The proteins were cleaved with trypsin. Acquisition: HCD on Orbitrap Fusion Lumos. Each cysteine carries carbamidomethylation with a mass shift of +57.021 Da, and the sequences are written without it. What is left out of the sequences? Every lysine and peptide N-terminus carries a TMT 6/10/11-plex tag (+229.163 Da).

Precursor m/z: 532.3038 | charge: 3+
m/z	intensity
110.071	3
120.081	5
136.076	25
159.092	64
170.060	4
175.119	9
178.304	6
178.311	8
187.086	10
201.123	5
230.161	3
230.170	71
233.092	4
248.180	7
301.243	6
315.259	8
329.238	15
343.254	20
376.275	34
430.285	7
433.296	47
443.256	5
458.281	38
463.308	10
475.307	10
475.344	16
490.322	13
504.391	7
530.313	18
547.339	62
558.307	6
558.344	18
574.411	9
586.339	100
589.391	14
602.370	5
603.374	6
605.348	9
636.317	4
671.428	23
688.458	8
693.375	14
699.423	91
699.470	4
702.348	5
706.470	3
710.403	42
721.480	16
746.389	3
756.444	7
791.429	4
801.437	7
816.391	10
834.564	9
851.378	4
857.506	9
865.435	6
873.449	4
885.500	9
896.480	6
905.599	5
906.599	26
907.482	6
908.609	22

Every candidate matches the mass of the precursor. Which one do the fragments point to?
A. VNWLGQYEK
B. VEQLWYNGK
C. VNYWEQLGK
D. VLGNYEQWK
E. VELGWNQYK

Option B, VEQLWYNGK.

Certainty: 0.99
Fragment matches: y1+ at 376.275, y2+ at 433.296, y3+ at 547.339, y4+ at 710.403, y5+ at 896.480, b1+ at 329.238, b2+ at 458.281, b3+ at 586.339, b4+ at 699.423, b5+ at 885.500, y3-NH3+ at 530.313, y4-NH3+ at 693.375, a1+ at 301.243, a2+ at 430.285, a3+ at 558.344, a4+ at 671.428, a5+ at 857.506, Y immonium at 136.076, W immonium at 159.092, cleaved tag at 230.170